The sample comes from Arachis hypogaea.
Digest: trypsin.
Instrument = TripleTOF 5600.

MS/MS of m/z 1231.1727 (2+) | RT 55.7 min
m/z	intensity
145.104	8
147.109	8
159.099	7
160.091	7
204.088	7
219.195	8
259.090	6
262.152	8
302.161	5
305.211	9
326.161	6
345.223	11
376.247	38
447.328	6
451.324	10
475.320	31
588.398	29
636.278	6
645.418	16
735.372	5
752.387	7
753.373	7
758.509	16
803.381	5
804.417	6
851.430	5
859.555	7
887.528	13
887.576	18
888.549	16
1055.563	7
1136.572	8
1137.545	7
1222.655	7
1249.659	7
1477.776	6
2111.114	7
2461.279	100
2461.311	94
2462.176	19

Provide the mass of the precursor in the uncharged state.
Subtract 1.00728 from the m/z and multiply the result by 2: 2460.331 Da.

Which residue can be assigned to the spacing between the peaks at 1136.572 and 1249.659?
The step is 113.087; leucine or isoleucine (L/I) has residue mass 113.084 and matches it.

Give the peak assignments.
345.223 is y3 +GLR, 752.387 is y6 +FME, 1136.572 is y10, 1249.659 is y11 +L, 1477.776 is y13 +NN, 376.247 is b1 +(+304.21)-A, 475.320 is b2 +V, 588.398 is b3 +L, 645.418 is b4 +G, 758.509 is b5 +L, 887.528 is b6 +E, 447.328 is a2, 859.555 is a6, 1222.655 is precursor-17^2, 2461.311 is precursor, 305.211 is whole tag

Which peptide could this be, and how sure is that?
(+304.21)-AVLGLEPNNLAALEFMEGLR
P(correct): 0.99